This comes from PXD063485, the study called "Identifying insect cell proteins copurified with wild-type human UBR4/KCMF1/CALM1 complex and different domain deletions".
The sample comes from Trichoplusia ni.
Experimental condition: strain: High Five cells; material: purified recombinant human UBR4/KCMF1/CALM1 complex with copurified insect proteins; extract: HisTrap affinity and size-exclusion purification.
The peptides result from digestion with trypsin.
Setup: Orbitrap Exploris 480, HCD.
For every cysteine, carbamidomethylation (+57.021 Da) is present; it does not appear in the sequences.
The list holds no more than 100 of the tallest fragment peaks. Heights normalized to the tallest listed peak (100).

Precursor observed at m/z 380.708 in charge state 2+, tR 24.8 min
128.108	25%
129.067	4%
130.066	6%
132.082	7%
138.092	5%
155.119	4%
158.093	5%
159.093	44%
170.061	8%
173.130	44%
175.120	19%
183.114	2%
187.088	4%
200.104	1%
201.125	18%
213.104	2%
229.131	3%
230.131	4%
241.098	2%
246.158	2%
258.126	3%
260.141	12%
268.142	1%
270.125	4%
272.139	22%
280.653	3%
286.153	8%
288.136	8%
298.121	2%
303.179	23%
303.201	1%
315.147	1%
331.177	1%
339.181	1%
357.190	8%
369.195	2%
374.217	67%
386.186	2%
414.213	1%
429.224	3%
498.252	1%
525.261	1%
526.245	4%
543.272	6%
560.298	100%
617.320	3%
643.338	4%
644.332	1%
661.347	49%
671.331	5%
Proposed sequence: VTWAGAR (99%)
Explained intensity: 84% | Bonds covered: 6 of 6 | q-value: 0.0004 | Source protein: DnaJ homolog shv (LOC113493285, A0A7E5VFE9) | Residues: 290-296 | Neutral mass: 759.401 Da | Stretches of unproven order: none
Peak identities: 560.298 is y5, 374.217 is y4, 661.347 is y6, 159.093 is W immonium, 173.130 is a2, 303.179 is y3, 272.139 is y5-NH3^2, 175.120 is y1, 201.125 is b2, 260.141 is internal TW-CO, 286.153 is y3-NH3, 288.136 is internal TW, 357.190 is y4-NH3, 543.272 is y5-NH3, 158.093 is y1-NH3, 129.067 is internal AG, 643.338 is y6-H2O, 230.131 is internal WA-CO, 270.125 is internal TW-H2O, 229.131 is y2-NH3, 280.653 is y5^2, 258.126 is internal WA, 183.114 is b2-H2O, 246.158 is y2, 369.195 is b3-H2O, 386.186 is internal WAGA, 315.147 is internal WAG, 331.177 is y6^2, 200.104 is internal AGA